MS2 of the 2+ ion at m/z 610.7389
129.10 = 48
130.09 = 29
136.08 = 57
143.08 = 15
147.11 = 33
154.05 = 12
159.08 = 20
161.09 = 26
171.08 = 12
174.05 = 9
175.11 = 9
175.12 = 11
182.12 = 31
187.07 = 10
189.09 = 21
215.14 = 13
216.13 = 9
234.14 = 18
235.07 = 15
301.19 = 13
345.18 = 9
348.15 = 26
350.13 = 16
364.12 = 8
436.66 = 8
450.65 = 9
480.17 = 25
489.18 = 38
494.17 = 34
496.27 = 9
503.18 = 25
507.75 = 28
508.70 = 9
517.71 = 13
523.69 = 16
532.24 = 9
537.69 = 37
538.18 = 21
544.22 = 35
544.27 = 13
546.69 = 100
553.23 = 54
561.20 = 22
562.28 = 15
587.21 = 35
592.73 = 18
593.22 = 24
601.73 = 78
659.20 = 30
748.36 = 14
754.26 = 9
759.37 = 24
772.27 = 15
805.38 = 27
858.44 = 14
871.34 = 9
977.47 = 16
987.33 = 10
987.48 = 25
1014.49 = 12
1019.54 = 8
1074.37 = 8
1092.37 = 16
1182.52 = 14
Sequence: DAYVGDEAQSK with a calcium ion in place of two protons (+37.947 Da); the site is not settled
Estimated probability: 90%
Neutral mass: 1219.463 Da
Fragment matches:
129.10 = 48 "y1-H2O"
130.09 = 29 "y1-NH3"
136.08 = 57 "imm(Y)"
143.08 = 15 "n/a"
147.11 = 33 "y1"
154.05 = 12 "n/a"
159.08 = 20 "a2"
161.09 = 26 "n/a"
171.08 = 12 "n/a"
174.05 = 9 "n/a"
175.11 = 9 "n/a"
175.12 = 11 "n/a"
182.12 = 31 "n/a"
187.07 = 10 "b2"
189.09 = 21 "n/a"
215.14 = 13 "n/a"
216.13 = 9 "y2-H2O"
234.14 = 18 "y2"
235.07 = 15 "n/a"
301.19 = 13 "n/a"
345.18 = 9 "y3-NH3"
348.15 = 26 "n/a"
350.13 = 16 "b3"
364.12 = 8 "n/a"
436.66 = 8 "n/a"
450.65 = 9 "n/a"
480.17 = 25 "n/a"
489.18 = 38 "n/a"
494.17 = 34 "n/a"
496.27 = 9 "n/a"
503.18 = 25 "n/a"
507.75 = 28 "n/a"
508.70 = 9 "y9-H2O 2+"
517.71 = 13 "y9 2+"
523.69 = 16 "n/a"
532.24 = 9 "n/a"
537.69 = 37 "n/a"
538.18 = 21 "n/a"
544.22 = 35 "y10-H2O 2+"
544.27 = 13 "y5-H2O"
546.69 = 100 "n/a"
553.23 = 54 "y10 2+"
561.20 = 22 "n/a"
562.28 = 15 "y5"
587.21 = 35 "n/a"
592.73 = 18 "n/a"
593.22 = 24 "n/a"
601.73 = 78 "prec-H2O 2+"
659.20 = 30 "b6"
748.36 = 14 "n/a"
754.26 = 9 "y7-H2O"
759.37 = 24 "n/a"
772.27 = 15 "y7"
805.38 = 27 "n/a"
858.44 = 14 "n/a"
871.34 = 9 "y8"
977.47 = 16 "n/a"
987.33 = 10 "b9"
987.48 = 25 "n/a"
1014.49 = 12 "n/a"
1019.54 = 8 "n/a"
1074.37 = 8 "b10"
1092.37 = 16 "n/a"
1182.52 = 14 "n/a"

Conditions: The sample is from Marchantia polymorpha. Proteolysis was carried out with trypsin. MS/MS on Orbitrap Exploris 480, fragmentation by HCD.